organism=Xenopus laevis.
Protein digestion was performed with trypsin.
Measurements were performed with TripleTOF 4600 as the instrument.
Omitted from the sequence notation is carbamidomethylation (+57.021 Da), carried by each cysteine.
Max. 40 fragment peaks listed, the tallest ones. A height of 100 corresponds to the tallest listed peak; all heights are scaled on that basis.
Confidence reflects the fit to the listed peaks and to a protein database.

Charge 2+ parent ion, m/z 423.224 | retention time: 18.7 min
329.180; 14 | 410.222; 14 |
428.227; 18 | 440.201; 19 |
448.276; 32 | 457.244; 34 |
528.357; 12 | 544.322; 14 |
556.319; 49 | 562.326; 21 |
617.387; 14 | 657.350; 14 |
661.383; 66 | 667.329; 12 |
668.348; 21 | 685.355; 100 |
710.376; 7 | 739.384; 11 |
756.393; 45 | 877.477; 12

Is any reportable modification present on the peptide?
No modifications to list.

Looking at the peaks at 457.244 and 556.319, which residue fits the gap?
Here the gap is 99.075, a match for valine (V) with its residue mass of 99.068.

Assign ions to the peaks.
329.180: b3 | 457.244: b4 | 556.319: b5 | 685.355: b6 | 756.393: b7

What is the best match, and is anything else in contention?
KAEQVEAA
ID confidence: secure
Other possibilities: none found

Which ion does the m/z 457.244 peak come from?
m/z: 457.244 | Ion: b4 | Description: the first 4 residues (KAEQ), charge 1+

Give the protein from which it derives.
NADH dehydrogenase [ubiquinone] 1 beta subcomplex subunit 7 (ndufb7.L, Q6GPC4), residues 109 to 116.

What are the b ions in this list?
b3, b4, b5, b6 and b7.

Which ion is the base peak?
The m/z 685.355 peak is b6, meaning the first 6 residues (KAEQVE), charge 1+.